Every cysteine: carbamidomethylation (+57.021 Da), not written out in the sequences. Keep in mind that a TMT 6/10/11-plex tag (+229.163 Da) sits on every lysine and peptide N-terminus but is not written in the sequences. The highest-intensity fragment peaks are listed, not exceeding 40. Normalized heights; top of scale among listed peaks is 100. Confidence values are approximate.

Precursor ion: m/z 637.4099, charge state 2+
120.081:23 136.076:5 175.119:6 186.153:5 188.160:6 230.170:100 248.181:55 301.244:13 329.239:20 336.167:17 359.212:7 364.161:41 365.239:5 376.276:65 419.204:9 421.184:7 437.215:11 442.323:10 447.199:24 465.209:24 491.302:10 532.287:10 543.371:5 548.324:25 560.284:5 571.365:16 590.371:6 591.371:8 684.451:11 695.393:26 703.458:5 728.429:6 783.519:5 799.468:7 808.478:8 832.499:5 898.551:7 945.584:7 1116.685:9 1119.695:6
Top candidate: VIELVDK [confident, 99%]
Mods: only the fixed ones; Calculated mass: 1272.8059 Da; Explained intensity: 44%; Bond coverage: 6 of 6; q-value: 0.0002; From protein: Mitochondrial proton/calcium exchanger protein (LETM1, O95202); Observed mass: 1272.805 Da; Order taken from the database: none
Assignments: 230.170 tag ion, 301.244 a1, 329.239 b1, 376.276 y1, 442.323 b2, 491.302 y2, 543.371 a3, 571.365 b3, 590.371 y3, 684.451 b4, 703.458 y4, 783.519 b5, 832.499 y5, 898.551 b6, 945.584 y6

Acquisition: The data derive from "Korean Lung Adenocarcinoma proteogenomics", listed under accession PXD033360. Source organism: Homo sapiens. The sample: material: lung tissue; clinical group: never-smoker lung adenocarcinoma without EGFR or ALK alteration; extract: tryptic peptides, high-pH reversed-phase fraction, global proteome; fraction: 4. Digestion enzyme: trypsin. The instrument in this experiment was Q Exactive; ions were fragmented by HCD.